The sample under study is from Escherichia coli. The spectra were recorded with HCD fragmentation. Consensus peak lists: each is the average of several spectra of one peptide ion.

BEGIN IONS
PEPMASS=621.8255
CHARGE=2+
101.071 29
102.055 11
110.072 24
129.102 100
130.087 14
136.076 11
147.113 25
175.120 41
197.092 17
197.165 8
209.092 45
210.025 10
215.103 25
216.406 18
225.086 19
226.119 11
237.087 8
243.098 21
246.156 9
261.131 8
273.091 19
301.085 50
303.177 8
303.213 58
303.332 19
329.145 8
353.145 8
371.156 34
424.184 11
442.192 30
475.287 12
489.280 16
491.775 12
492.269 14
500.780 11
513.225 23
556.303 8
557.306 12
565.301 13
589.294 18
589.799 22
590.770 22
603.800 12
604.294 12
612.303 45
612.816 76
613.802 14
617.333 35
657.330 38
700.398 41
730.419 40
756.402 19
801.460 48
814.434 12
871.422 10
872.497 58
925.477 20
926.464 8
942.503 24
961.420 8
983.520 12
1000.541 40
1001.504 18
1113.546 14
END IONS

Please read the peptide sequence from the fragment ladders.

Precursor (2+) at m/z 621.8255: neutral mass 1241.636 Da.

y ladder from the C-terminus, baseline water + proton = 19.018:
y1 175.120: +156.102 = R
y2 303.213: +128.093 = K
y ion 489.280: +186.067 = a gap (could be W, or A + D, or E + G, in either order)
y ion 617.333: +128.053 = Q
y ion 730.419: +113.086 = L/I
y ion 801.460: +71.041 = A
y ion 872.497: +71.037 = A
y ion 1000.541: +128.044 = Q
Last y -> MH+ (whole peptide): 242.10 = a gap (could be N + Q, in either order)

b ladder, starting at 1.007 for a proton, read from the N-terminus:
b2 243.098: +242.091 = a gap (could be N + Q, in either order)
b3 371.156: +128.058 = Q
b4 442.192: +71.036 = A
b5 513.225: +71.033 = A

Reading, N- to C-terminus: <gap 242.091>QAALQ<gap 186.067>KR (unresolved stretches are given as masses). Each L may be isoleucine.

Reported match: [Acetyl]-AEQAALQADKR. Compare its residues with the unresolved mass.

242.091: [Acetyl]-AE, 242.090 by calculation
186.067: AD, 186.064 by calculation
The peptide's calculated mass is 1241.636 Da.

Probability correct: 99%
Ions assigned: 612.816 prec-H2O++; 303.213 y2+; 872.497 y8+; 801.460 y7+; 175.120 y1+; 1000.541 y9+; 730.419 y6+; 617.333 y5+; 371.156 b3+; 442.192 b4+; 101.071 imm(Q); 215.103 a2+; 513.225 b5+; 243.098 b2+; 225.086 b2-H2O+; 489.280 y4+; 492.269 y9-NH3++; 565.301 y10++; 491.775 y9-H2O++; 983.520 y9-NH3+; 102.055 imm(E); 500.780 y9++; 424.184 b4-H2O+; 556.303 y10-H2O++; 329.145 int. EQA; 353.145 b3-H2O+